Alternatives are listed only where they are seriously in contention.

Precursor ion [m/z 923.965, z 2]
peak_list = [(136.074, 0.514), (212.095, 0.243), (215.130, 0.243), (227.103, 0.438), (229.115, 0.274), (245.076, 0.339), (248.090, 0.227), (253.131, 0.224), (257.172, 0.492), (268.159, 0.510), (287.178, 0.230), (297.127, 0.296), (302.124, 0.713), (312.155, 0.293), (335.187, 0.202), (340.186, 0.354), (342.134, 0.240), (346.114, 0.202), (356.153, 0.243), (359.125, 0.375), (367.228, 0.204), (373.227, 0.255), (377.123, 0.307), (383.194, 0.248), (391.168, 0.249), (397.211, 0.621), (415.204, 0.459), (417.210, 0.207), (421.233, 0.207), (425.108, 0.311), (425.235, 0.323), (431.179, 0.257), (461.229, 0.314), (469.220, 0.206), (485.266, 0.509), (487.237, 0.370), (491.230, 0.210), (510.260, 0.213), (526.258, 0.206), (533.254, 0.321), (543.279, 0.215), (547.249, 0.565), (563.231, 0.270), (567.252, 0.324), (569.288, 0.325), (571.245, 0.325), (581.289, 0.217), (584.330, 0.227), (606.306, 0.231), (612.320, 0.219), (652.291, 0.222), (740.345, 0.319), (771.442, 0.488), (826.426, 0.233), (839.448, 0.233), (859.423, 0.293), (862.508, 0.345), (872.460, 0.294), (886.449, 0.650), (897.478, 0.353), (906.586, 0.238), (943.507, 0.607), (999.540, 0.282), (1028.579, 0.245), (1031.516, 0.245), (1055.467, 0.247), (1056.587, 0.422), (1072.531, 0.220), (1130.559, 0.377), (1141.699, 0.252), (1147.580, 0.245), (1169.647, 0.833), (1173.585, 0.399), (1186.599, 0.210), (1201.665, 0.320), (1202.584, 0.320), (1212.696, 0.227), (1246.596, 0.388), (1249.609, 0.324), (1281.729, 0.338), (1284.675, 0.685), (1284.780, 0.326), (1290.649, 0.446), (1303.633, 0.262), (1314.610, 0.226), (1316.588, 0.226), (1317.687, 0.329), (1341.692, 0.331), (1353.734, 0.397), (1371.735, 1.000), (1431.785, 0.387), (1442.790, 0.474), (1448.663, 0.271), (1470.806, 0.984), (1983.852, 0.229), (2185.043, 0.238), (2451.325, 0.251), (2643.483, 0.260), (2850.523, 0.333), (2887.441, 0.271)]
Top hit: LATIDWSRILDSVEDN
Match probability: 99%
Other candidates: none found
PTMs: none
Matched intensity: 27%
Cleavages seen: 9 of 15
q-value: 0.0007
Protein: Insulin receptor (INSR, P06213)
Assigned peaks: 248.090 y2; 268.159 b3-H2O; 359.125 y3-H2O; 377.123 y3; 415.204 IDW internal; 431.179 DSVE internal; 563.231 y5; 943.507 b8; 1028.579 a9; 1056.587 b9; 1130.559 y10-NH3; 1147.580 y10; 1169.647 b10; 1284.675 b11; 1316.588 y11-NH3; 1353.734 b12-H2O; 1371.735 b12; 1442.790 a13; 1448.663 y12; 1470.806 b13

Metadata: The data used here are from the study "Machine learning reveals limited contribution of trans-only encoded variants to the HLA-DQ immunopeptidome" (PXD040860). Source species: Homo sapiens. Experimental condition: run type: fraction series; strain: IHW09013; material: HLA-homozygous B lymphoblastoid cells; medium: RPMI with 15% fetal bovine serum and sodium pyruvate; extract: HLA-DQ-bound peptides (SPVL3 antibody affinity eluate); fraction: RP-HPLC fraction 27. The peptides were not produced by a protease digestion step. Spectra from TripleTOF 5600.